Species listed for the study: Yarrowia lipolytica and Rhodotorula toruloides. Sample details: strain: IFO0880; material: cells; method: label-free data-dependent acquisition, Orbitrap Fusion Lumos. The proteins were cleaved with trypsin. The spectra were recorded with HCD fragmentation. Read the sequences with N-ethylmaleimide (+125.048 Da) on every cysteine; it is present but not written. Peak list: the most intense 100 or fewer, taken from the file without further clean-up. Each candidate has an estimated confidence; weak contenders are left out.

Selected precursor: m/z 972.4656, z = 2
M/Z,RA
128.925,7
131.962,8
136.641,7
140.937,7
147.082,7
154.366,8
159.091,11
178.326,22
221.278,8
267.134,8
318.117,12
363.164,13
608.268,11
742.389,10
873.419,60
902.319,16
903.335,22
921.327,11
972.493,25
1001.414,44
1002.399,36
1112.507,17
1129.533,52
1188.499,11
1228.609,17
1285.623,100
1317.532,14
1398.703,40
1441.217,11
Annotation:
mz,ion
159.091,Imm-W
318.117,b3
873.419,y7
1112.507,y9-NH3
1129.533,y9
1228.609,y10
1285.623,y11
1398.703,y12
Assignment: GMEEVLGVQQPVNDSWR
Posterior probability: 0.90
Other contenders: -
Formula: C83H130N24O28S
Monoisotopic mass: 1942.9207 Da
Precursor mass error: -2.1 ppm
Explained intensity: 50%
Observed mass: 1942.917 Da